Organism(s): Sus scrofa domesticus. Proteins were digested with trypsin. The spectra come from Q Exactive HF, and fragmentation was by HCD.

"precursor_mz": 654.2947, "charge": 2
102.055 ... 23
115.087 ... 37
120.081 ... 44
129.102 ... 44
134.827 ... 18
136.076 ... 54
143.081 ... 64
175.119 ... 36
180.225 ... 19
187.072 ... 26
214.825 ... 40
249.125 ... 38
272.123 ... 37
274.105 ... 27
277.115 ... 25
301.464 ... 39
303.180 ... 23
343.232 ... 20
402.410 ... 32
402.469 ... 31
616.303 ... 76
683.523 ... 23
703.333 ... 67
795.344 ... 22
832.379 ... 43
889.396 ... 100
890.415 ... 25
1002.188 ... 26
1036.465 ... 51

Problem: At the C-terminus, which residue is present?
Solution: R, arginine.

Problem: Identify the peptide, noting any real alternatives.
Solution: AAEFGESPSEQR [0.99]

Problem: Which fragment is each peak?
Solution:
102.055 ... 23 immonium E
115.087 ... 37 a2
120.081 ... 44 immonium F
129.102 ... 44 unassigned
134.827 ... 18 unassigned
136.076 ... 54 unassigned
143.081 ... 64 b2
175.119 ... 36 y1
180.225 ... 19 unassigned
187.072 ... 26 internal-GE
214.825 ... 40 unassigned
249.125 ... 38 internal-EF-CO
272.123 ... 37 b3
274.105 ... 27 internal-GES
277.115 ... 25 internal-EF
301.464 ... 39 unassigned
303.180 ... 23 y2
343.232 ... 20 unassigned
402.410 ... 32 unassigned
402.469 ... 31 unassigned
616.303 ... 76 y5
683.523 ... 23 unassigned
703.333 ... 67 y6
795.344 ... 22 unassigned
832.379 ... 43 y7
889.396 ... 100 y8
890.415 ... 25 unassigned
1002.188 ... 26 unassigned
1036.465 ... 51 y9